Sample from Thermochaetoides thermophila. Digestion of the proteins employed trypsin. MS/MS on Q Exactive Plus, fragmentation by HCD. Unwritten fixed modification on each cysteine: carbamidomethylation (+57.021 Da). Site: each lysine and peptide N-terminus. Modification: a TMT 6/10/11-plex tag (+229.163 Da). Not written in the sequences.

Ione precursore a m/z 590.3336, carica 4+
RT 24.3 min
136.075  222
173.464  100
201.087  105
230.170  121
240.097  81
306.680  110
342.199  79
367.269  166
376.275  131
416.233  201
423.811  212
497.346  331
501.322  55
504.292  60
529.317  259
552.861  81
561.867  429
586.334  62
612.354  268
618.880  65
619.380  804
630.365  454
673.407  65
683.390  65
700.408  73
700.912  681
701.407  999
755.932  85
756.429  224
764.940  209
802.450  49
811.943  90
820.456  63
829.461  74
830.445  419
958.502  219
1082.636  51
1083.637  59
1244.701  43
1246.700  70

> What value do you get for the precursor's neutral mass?
Computed: 2357.305 Da. Method: (m/z − 1.00728) × 4.

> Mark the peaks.
376.275 y1 +K, 367.269 y2(2+) +K, 423.811 y3(2+) +I, 497.346 y4(2+) +F, 561.867 y5(2+) +E, 619.380 y6(2+) +D, 700.912 y7(2+) +Y, 764.940 y8(2+) +Q, 829.461 y9(2+) +E, 416.233 b2 +GE, 529.317 b3 +I, 630.365 b4 +T, 701.407 b5 +A, 830.445 b6 +E, 958.502 b7 +Q, 552.861 y5-H2O(2+), 755.932 y8-H2O(2+), 756.429 y8-NH3(2+), 820.456 y9-H2O(2+), 612.354 b4-H2O, 683.390 b5-H2O, 501.322 a3, 673.407 a5, 802.450 a6, 201.087 AE internal, 136.075 imm. Y, 230.170 whole tag

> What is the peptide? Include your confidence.
GEITAEQYDEFIKK (confidence 99%)

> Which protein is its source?
5-methyltetrahydropteroyltriglutamate--homocysteine S-methyltransferase (CTHT_0023250, G0S4R4, Chaetomium thermophilum), residues 460 to 473.

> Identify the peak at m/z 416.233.
The ion at m/z 416.233 is b2, corresponding to the first 2 residues (GE), charge 1+.